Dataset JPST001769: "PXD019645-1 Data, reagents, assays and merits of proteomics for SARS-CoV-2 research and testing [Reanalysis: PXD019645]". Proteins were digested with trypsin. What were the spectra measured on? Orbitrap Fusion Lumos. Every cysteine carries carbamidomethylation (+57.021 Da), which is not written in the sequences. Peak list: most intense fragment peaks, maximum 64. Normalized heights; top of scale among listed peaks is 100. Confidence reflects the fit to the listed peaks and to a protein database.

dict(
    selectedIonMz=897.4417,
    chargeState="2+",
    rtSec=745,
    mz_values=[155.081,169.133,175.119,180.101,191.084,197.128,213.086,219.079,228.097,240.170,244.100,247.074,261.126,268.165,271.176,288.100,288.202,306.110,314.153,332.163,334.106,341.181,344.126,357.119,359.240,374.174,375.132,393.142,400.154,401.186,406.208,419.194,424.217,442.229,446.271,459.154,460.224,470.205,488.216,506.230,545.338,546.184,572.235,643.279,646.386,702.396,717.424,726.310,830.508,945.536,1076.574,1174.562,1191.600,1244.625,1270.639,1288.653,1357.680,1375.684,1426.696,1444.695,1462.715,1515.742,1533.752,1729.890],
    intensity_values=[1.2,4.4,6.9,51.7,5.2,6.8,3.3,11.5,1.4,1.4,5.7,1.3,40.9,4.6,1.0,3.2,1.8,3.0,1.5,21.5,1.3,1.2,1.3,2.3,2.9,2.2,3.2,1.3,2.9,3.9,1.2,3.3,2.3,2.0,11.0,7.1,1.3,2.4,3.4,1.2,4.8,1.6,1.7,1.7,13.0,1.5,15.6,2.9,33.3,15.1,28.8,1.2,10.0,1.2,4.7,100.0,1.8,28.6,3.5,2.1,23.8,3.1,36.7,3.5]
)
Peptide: IM[Oxidation]ASSPDMDLATVSALR (confident)
Molecular formula: C74H128N20O27S2 | Precursor mass error: -0.6 ppm | Explained intensity: 82% | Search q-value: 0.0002 | Order taken from the database: I1-M2
Peaks accounted for:
y1: 175.119
internal M[Oxidation]A-CO: 191.084
b2-CH4SO: 197.128
internal PD: 213.086
internal M[Oxidation]A: 219.079
internal DM: 247.074
b2: 261.126
b3-CH4SO: 268.165
y2-NH3: 271.176
internal M[Oxidation]AS-H2O: 288.100
y2: 288.202
internal M[Oxidation]AS: 306.110
b3-H2O: 314.153
b3: 332.163
internal PDM: 344.126
y3: 359.240
internal M[Oxidation]ASS: 393.142
b4-H2O: 401.186
b4: 419.194
b5-CH4SO: 442.229
y4: 446.271
internal PDMD: 459.154
b5-H2O: 488.216
b5: 506.230
y5: 545.338
internal PDMDL: 572.235
y6: 646.386
y7: 717.424
y8: 830.508
y9: 945.536
y10: 1076.574
y11: 1191.600
y12-H2O: 1270.639
y12: 1288.653
y13-H2O: 1357.680
y13: 1375.684
y14-H2O: 1444.695
y14: 1462.715
y15-H2O: 1515.742
y15: 1533.752